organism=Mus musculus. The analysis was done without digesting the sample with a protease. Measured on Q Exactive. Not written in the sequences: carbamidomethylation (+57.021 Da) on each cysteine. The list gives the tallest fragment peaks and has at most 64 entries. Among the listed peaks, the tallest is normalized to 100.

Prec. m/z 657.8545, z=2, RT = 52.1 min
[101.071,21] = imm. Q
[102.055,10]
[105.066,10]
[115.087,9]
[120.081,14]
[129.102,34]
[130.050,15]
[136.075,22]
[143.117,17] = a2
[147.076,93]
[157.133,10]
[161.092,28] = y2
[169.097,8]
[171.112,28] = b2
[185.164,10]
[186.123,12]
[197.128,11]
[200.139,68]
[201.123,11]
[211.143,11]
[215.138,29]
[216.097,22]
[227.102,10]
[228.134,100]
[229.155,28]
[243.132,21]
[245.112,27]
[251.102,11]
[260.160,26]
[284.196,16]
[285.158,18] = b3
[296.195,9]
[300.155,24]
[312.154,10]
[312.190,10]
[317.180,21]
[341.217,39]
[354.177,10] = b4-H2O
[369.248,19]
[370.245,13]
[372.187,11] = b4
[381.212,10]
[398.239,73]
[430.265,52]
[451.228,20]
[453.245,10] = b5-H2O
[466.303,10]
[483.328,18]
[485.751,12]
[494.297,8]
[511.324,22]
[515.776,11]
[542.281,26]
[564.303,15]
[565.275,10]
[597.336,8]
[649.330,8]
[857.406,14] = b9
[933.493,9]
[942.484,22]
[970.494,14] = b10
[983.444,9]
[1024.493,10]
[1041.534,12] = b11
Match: AVNSVQSGNLALAA, high
Monoisotopic mass: 1313.6939 Da | Error: +0.4 ppm | Intensity explained: 14% | Organism: Mus musculus | Precursor neutral mass: 1313.694 Da